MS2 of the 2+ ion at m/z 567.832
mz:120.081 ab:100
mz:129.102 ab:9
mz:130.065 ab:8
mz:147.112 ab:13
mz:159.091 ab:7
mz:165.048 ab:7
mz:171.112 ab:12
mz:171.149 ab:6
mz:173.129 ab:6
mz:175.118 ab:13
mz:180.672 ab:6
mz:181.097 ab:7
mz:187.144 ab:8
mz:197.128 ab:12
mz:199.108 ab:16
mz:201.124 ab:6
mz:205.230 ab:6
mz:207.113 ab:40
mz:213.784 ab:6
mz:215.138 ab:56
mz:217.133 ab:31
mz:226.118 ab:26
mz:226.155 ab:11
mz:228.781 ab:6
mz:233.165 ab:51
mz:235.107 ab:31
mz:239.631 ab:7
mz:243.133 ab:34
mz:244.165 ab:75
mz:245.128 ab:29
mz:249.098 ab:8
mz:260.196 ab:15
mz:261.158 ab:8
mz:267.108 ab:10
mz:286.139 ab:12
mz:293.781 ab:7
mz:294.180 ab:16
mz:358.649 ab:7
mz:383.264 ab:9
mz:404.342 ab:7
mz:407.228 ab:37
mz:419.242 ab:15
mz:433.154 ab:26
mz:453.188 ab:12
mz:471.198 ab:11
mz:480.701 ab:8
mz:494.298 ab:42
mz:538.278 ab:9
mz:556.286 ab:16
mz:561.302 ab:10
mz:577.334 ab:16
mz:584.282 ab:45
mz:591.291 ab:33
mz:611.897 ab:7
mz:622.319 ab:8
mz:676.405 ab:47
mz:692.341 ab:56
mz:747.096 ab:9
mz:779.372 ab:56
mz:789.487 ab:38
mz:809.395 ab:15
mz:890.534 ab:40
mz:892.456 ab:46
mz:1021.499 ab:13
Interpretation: FPTLVAVYPK
How sure: very strong
Modified residues: none | Calculated monoisotopic mass: 1133.6485 Da | Matched intensity: 37% | Bond coverage: 8 of 9 | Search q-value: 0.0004 | Protein match: VWA domain-containing protein (THSYN_30880, A0A2K8UIE6) | Residues: 274-283 | Stretches of unproven order: A6-V7
Assigned peaks: 120.08 -> imm F, 244.17 -> y2, 676.41 -> y6, 494.30 -> y9^2, 890.53 -> y8, 789.49 -> y7, 407.23 -> y3, 217.13 -> a2, 245.13 -> b2, 577.33 -> y5, 147.11 -> y1, 226.16 -> y2-H2O, 129.10 -> y1-H2O, 383.26 -> LVAV internal
Apparently also in the isolation window: EHFGIPQISTGDMLR [z=3] - 175.12 -> y1, 267.11 -> b2, 419.24 -> y3, 471.20 -> b4, 584.28 -> b5, 591.29 -> y5, 692.34 -> y6, 779.37 -> y7, 809.40 -> b7, 892.46 -> y8

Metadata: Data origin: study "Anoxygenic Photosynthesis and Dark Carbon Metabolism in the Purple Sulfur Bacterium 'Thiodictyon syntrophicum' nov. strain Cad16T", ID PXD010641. Taxonomy: Candidatus Thiodictyon syntrophicum str. Cad16. Experimental condition: strain: Cad16T; genome: GCA_002813775.1; material: cells from in situ dialysis bag culture; medium: autotrophic Pfennig's medium II; setting: Lake Cadagno chemocline, in situ. Protein digestion was performed with trypsin. The instrument in this experiment was Q Exactive; ions were fragmented by HCD.